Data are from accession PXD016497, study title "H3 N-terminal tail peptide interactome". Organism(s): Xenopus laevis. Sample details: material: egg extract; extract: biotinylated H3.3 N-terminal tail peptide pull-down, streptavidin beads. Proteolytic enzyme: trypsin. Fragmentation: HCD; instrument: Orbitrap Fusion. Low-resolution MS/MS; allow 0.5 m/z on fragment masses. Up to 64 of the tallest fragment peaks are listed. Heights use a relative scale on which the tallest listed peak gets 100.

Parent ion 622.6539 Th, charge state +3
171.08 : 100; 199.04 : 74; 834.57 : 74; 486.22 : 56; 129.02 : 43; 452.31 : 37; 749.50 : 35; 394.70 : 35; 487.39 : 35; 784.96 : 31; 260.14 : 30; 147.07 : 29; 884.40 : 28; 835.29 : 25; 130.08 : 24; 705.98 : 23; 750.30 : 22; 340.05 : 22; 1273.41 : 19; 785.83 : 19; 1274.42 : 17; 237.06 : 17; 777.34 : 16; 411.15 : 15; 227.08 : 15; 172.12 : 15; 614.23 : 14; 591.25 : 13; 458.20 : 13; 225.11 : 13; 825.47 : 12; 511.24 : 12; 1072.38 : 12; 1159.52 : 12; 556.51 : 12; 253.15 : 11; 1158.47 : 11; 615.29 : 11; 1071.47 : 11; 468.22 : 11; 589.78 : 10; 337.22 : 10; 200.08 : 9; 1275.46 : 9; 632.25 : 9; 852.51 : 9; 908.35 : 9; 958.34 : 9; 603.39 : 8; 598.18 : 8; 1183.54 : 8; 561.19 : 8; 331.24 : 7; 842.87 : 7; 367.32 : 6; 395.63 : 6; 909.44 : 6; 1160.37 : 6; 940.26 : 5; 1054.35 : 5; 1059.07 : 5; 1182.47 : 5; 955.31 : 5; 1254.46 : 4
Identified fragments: 147.07 is y1 | 260.14 is y2 | 486.22 is y4 | 614.23 is y5 | 777.34 is y6 | 908.35 is y7 | 1071.47 is y8 | 1158.47 is y9 | 1273.41 is y10 | 705.98 is y11 2+ | 749.50 is y12 2+ | 784.96 is y13 2+ | 834.57 is y14 2+ | 884.40 is y15 2+ | 589.78 is y15 3+ | 199.04 is b2 | 958.34 is b9 | 129.02 is y1-H2O | 468.22 is y4-H2O | 825.47 is y14-H2O 2+ | 171.08 is a2 | 909.44 is y7 13C | 1274.42 is y10 13C
Best candidate: VVVASHDSYMYKPELK
Estimated confidence: 99%
Other contenders: none
Modified residues: none
Elemental formula: C85H132N20O25S
Mass error: +0.3 ppm
Bonds covered: 14 of 15
From protein: TRPM8 channel-associated factor homolog (LOC108711268, A0A1L8GZZ1)
Position in protein: 263-278
Organism: Xenopus laevis
Measured neutral mass: 1864.940 Da
Residues the ladder does not order: P13-E14